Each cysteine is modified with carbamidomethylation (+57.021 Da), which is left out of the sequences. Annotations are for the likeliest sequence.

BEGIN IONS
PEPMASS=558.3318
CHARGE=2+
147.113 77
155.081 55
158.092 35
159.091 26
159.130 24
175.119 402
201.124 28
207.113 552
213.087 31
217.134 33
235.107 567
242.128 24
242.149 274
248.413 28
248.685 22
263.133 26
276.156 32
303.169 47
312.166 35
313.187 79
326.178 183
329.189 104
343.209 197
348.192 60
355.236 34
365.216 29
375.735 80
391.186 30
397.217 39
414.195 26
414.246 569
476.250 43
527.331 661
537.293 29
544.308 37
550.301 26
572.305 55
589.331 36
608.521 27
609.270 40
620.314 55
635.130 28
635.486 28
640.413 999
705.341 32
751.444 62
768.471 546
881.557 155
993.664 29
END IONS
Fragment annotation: {"175.119": "y1", "343.209": "y3", "414.246": "y4", "527.331": "y5", "640.413": "y6", "768.471": "y7", "881.557": "y8", "235.107": "b2", "348.192": "b3", "476.250": "b4", "589.331": "b5", "158.092": "y1-NH3", "326.178": "y3-NH3", "397.217": "y4-NH3", "751.444": "y7-NH3", "572.305": "b5-NH3", "207.113": "a2", "242.149": "int LQ", "313.187": "int ALQ", "355.236": "int LQL"}
Best match: YALQLIAPAR
Confidence in the match: 99%
Modifications: none
Theoretical neutral mass: 1114.6499 Da
Explained intensity: 84%
Bond coverage: 7 of 9
Taxon: Caenorhabditis elegans
Measured neutral mass: 1114.649 Da
Order not shown by the fragments: Y1-A2, P8-A9

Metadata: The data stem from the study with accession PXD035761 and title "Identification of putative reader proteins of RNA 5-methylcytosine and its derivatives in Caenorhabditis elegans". Organism of origin: Caenorhabditis elegans. Recorded for this sample: material: whole worm lysate, RNA bait pulldown; time: gravid adult; medium: NGM plates with E. coli HB101. The peptides result from digestion with trypsin. Which instrument? Q Exactive. The software merged each recognised isotope cluster into one peak at charge 1.